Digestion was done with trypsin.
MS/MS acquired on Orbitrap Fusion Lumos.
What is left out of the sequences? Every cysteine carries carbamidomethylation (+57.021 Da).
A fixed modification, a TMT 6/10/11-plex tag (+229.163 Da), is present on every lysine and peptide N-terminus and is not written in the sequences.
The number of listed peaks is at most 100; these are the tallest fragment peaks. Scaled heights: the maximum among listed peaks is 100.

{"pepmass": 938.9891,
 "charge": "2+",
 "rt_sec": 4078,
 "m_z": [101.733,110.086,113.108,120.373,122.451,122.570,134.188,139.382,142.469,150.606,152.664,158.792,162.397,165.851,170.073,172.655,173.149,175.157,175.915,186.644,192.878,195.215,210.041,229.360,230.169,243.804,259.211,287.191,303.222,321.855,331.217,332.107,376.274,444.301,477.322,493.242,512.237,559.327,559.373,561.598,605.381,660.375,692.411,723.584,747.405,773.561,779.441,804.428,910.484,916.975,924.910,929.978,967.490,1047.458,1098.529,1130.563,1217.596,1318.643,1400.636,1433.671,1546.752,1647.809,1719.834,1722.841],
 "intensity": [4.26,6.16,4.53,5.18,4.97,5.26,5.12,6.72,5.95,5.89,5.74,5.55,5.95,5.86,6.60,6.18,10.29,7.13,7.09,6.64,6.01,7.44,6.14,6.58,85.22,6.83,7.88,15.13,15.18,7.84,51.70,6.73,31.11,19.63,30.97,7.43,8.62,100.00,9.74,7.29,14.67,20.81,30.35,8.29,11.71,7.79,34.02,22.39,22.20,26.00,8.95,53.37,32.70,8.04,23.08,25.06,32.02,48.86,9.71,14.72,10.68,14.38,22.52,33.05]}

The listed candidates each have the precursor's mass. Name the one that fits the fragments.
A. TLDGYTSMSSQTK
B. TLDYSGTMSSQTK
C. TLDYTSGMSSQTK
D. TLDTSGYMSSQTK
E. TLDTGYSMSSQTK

Candidate D, TLDTSGYMSSQTK.

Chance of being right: 99%
Fragment assignments: y1 = 376.274, y2 = 477.322, y3 = 605.381, y4 = 692.411, y5 = 779.441, y6 = 910.484, y8 = 1130.563, y9 = 1217.596, y10 = 1318.643, y11 = 1433.671, y12 = 1546.752, b1 = 331.217, b2 = 444.301, b3 = 559.327, b4 = 660.375, b5 = 747.405, b6 = 804.428, b7 = 967.490, b8 = 1098.529, a1 = 303.222, prec-H2O 2+ = 929.978, intact tag = 230.169